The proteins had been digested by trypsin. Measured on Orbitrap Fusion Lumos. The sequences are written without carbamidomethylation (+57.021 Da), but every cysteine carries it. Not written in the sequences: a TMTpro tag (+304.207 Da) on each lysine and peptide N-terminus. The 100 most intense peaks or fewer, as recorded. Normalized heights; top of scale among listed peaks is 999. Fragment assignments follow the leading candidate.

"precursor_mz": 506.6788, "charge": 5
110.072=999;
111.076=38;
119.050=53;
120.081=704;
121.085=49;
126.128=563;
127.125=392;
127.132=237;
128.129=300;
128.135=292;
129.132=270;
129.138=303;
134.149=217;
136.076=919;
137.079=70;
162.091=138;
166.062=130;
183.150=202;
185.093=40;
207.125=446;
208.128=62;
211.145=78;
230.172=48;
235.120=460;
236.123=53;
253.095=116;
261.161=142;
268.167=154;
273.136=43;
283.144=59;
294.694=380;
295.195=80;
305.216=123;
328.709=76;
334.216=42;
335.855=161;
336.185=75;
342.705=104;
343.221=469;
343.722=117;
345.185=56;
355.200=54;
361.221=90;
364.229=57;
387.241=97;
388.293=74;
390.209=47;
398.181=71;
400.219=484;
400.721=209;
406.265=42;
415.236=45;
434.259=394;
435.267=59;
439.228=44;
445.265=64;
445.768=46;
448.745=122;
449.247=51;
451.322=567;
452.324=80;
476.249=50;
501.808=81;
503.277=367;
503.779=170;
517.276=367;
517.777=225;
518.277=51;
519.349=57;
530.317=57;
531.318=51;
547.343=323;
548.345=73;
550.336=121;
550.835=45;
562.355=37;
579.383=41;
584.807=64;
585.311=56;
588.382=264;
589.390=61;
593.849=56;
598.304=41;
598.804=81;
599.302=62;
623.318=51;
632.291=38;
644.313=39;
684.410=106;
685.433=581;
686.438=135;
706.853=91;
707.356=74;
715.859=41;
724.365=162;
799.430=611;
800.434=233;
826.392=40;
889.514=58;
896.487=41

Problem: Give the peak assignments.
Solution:
- 110.07: Imm-H
- 136.08: Imm-Y
- 120.08: Imm-F
- 799.43: b4
- 685.43: y3
- 451.32: y1
- 126.13: tag reporter
- 400.22: b4^2+
- 343.22: y3^2+
- 235.12: PH internal
- 207.13: PH-CO internal
- 434.26: b1
- 127.13: tag reporter
- 294.69: y2^2+
- 503.28: precursor-NH3^5+
- 517.28: b6^2+
- 547.34: b2
- 129.14: tag reporter
- 128.13: tag reporter
- 128.14: tag reporter
- 129.13: tag reporter
- 588.38: y2
- 127.13: tag reporter
- 800.43: b4 isotope
- 517.78: b6^2+ isotope
- 134.15: tag reporter
- 400.72: b4^2+ isotope
- 183.15: PI-CO internal
- 268.17: PIG internal
- 686.44: y3 isotope
- 305.22: tag ion
- 448.75: b5^2+
- 550.34: y7^2+
- 343.72: y3^2+ isotope
- 253.10: HD internal
- 684.41: b3
- 342.71: b3^2+
- 706.85: b9-H2O^2+
- 501.81: y6^2+
- 598.80: b7^2+
- 295.20: y2^2+ isotope
- 452.32: y1 isotope
- 211.15: PI internal
- 707.36: b9-H2O^2+ isotope
- 548.35: b2 isotope
- 398.18: PHY internal
- 137.08: Imm-Y isotope
- 445.27: y5^2+
- 599.30: b7^2+ isotope
- 208.13: PH-CO internal isotope
- 589.39: y2 isotope
- 519.35: a2
- 593.85: y8^2+
- 345.19: b6^3+
- 355.20: SPIG internal
- 236.12: PH internal isotope
- 449.25: b5^2+ isotope
- 518.28: b6^2+ 2nd isotope
- 121.09: Imm-F isotope
- 445.77: y5^2+ isotope
- 550.84: y7^2+ isotope
- 415.24: PIGF internal
- 406.27: a1
- 715.86: b9^2+
- 896.49: b5
- 185.09: SP internal
- 111.08: Imm-H isotope

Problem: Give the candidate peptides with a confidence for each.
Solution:
* ELHDPHYFSPIGFPHK	very high

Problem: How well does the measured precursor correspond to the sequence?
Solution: We calculate m/z 506.6765, so the error is +4.5 ppm.

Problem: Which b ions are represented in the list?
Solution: b1, b2, b3, b4, b5, b6, b7 and b9.

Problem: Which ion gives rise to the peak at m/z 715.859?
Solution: m/z 715.859 represents b9^2+, namely the first 9 residues (ELHDPHYFS), charge 2+.